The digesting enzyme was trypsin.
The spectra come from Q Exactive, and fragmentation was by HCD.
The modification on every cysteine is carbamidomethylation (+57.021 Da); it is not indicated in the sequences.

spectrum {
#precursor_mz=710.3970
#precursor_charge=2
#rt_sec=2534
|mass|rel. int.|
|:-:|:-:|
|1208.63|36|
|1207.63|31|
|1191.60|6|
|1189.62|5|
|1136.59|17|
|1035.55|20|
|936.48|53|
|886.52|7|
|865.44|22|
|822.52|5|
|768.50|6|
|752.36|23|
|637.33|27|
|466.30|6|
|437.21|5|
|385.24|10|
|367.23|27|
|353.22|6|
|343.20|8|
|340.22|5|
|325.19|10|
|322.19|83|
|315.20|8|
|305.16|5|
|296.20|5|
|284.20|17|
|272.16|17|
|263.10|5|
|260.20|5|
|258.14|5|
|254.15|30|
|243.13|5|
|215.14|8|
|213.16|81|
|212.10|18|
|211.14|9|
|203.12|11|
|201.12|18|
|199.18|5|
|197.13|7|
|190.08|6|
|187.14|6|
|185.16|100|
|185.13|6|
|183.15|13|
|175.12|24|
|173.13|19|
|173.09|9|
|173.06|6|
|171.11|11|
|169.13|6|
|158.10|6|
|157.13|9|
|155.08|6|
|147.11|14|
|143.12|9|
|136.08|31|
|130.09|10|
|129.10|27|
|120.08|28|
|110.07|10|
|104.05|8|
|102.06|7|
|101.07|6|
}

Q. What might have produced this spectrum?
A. IVATVALDSLDFR
Posterior probability: 99%

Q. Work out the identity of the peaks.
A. 185.16 -> a2, 322.19 -> y2, 213.16 -> b2, 936.48 -> y8, 1208.63 -> y11 M+1, 1207.63 -> y11, 254.15 -> VAT-18 internal, 120.08 -> immonium F, 637.33 -> y5, 367.23 -> b4-18, 175.12 -> y1, 752.36 -> y6, 865.44 -> y7, 1035.55 -> y9, 173.13 -> TV-28 internal, 201.12 -> TV internal, 284.20 -> b3, 272.16 -> VAT internal, 1136.59 -> y10, 171.11 -> VA internal, 385.24 -> b4, 157.13 -> AL-28 internal, 143.12 -> VA-28 internal, 173.09 -> AT internal, 343.20 -> ATVA internal, 155.08 -> AT-18 internal, 466.30 -> b5-18, 185.13 -> AL internal, 437.21 -> y3, 305.16 -> y2-17, 263.10 -> DF internal, 1189.62 -> y11-18

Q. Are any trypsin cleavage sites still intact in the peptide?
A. Zero missed sites.

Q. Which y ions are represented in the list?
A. y1, y2, y3, y5, y6, y7, y8, y9, y10 and y11.

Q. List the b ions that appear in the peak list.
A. b2, b3 and b4.

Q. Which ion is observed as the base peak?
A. You are looking at a2 at m/z 185.16, which corresponds to the first 2 residues (IV), charge 1+, minus CO.